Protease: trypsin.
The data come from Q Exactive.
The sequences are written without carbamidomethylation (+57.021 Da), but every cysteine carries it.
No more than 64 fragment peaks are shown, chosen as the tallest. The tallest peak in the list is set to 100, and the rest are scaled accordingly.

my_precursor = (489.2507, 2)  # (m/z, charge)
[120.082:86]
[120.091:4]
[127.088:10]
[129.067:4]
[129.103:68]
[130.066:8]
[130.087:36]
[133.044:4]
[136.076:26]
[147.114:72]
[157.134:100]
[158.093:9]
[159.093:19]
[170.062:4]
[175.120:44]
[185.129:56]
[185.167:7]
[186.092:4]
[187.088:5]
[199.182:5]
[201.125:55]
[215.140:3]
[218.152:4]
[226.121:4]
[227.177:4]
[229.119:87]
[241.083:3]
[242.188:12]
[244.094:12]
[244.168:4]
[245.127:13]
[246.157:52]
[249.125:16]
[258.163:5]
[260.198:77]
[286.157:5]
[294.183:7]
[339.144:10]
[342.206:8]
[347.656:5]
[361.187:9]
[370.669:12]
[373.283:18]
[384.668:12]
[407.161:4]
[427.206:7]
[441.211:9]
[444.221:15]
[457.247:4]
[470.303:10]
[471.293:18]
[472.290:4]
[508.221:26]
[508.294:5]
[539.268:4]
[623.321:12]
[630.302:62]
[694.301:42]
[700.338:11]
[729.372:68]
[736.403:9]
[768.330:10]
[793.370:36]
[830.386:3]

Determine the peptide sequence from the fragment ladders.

Charge 2+ and m/z 489.2507 put the neutral mass of the precursor at 976.487 Da.

y series | from C-terminus | start H2O + H+ (19.018):
y1 175.120: +156.102 = R
y2 246.157: +71.037 = A
y3 361.187: +115.030 = D
y4 508.221: +147.034 = M(+15.99)
y5 694.301: +186.080 = W
y6 793.370: +99.069 = V
From the last y ion to the whole peptide (MH+): 184.12 = a gap (could be A + L/I, in either order)

Putting the steps together: (184.12 Da)VWM[Oxidation]DAR. This is not a full sequence.

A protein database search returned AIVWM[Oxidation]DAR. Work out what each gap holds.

- AI: calculated 184.121, observed 184.12
The whole peptide comes to 976.480 Da, against 976.487 measured.

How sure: confident
Fragment ions: 157.134 is a2 | 729.372 is y6-CH4SO | 630.302 is y5-CH4SO | 185.129 is b2 | 246.157 is y2 | 175.120 is y1 | 694.301 is y5 | 793.370 is y6 | 508.221 is y4 | 159.093 is imm W | 444.221 is y4-CH4SO | 339.144 is y5-NH3 2+ | 361.187 is y3 | 158.093 is y1-NH3 | 347.656 is y5 2+ | 457.247 is prec-CH4SO 2+